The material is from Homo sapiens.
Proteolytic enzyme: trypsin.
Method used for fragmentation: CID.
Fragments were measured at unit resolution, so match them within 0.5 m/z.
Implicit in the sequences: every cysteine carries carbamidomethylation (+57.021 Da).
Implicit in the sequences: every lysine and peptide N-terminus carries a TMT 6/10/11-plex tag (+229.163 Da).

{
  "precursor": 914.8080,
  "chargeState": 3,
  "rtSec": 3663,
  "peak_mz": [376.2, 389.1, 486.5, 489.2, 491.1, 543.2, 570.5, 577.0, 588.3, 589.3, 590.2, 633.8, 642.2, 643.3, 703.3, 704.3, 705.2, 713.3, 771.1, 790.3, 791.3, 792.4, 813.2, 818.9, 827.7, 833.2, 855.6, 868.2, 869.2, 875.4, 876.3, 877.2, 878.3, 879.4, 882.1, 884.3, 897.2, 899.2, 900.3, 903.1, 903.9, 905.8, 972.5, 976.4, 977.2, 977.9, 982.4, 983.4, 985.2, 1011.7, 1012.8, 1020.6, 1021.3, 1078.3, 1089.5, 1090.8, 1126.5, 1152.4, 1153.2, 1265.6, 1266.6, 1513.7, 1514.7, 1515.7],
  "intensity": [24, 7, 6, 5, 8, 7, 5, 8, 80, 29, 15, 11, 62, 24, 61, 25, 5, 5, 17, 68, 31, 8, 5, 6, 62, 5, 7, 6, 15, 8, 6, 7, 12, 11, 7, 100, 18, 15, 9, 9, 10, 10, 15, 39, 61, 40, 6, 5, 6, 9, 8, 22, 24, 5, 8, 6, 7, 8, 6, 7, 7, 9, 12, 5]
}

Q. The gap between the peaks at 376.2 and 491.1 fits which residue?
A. Between the peaks lies a gap of 114.9, matching aspartate (D), for which the residue mass is 115.0.

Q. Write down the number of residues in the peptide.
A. Residues: 20.

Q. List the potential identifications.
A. PTDVPDQGLLCDLLWSDPDK
How sure: confident
Other contenders: n/a

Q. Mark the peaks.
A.
  376.2 y1+
  491.1 y2+
  543.2 b3+
  588.3 y3+
  589.3 y3+ M+1
  633.8 b10++
  642.2 b4+
  643.3 b4+ M+1
  703.3 y4+
  704.3 y4+ M+1
  713.3 b11++
  771.1 b12++
  790.3 y5+
  791.3 y5+ M+1
  827.7 b13++
  875.4 b14-H2O++ or b14-NH3++
  884.3 b14++
  976.4 y6+
  977.2 b15++
  982.4 b7+
  1011.7 b16-H2O++
  1020.6 b16++
  1089.5 y7+
  1126.5 b18++
  1265.6 b10+
  1266.6 b10+ M+1

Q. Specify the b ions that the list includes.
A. b3, b4, b7, b10, b11, b12, b13, b14, b15, b16 and b18.

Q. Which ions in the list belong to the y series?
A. y1, y2, y3, y4, y5, y6 and y7.

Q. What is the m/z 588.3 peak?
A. Identity of m/z 588.3: y3+ - the last 3 residues (PDK), charge 1+.

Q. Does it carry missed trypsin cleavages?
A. No.